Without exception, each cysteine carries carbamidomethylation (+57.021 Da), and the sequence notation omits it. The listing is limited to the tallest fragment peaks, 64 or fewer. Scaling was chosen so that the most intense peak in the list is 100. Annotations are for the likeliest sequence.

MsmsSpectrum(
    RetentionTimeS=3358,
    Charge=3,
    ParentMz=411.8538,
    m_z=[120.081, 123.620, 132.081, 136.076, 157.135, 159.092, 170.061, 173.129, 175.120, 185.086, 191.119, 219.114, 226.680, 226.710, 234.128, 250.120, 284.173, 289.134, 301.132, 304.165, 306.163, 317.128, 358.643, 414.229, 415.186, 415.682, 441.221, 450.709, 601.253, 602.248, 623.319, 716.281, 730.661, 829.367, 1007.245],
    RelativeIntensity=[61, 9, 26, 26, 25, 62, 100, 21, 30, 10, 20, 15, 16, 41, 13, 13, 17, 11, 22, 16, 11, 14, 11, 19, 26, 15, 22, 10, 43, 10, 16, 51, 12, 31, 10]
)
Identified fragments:
| m/z | ion |
|---|---|
| 175.120 | y1 +R |
| 304.165 | y2 +E |
| 441.221 | y3 +H |
| 601.253 | y4 +C |
| 301.132 | y4^2+ |
| 716.281 | y5 +D |
| 358.643 | y5^2+ |
| 829.367 | y6 +L |
| 415.186 | y6^2+ |
| 450.709 | y7^2+ +A |
| 306.163 | a2 |
| 191.119 | int FA-CO |
| 219.114 | int FA |
| 120.081 | imm. F |
| 159.092 | imm. W |
Peptide: WFALDCHER
Match probability: 99%
Modified residues: only the fixed ones
Molecular formula: C55H76N16O15S
Share of listed intensity explained: 50%
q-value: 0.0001
From protein: Arf-GAP with dual PH domain-containing protein 2 (ADAP2, Q9NPF8)
Position in protein: 277-285
Species: Homo sapiens
Observed mass: 1232.540 Da

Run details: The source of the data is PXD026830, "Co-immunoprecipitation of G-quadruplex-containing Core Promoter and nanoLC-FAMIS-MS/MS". The origin of the sample is Homo sapiens. Experimental condition: strain: HEK293T; material: nuclear extract; extract: pull-down with biotinylated G4-containing core promoter DNA; treatment: vehicle (DMSO). Proteolysis: trypsin. Acquired on Orbitrap Exploris 480 with HCD.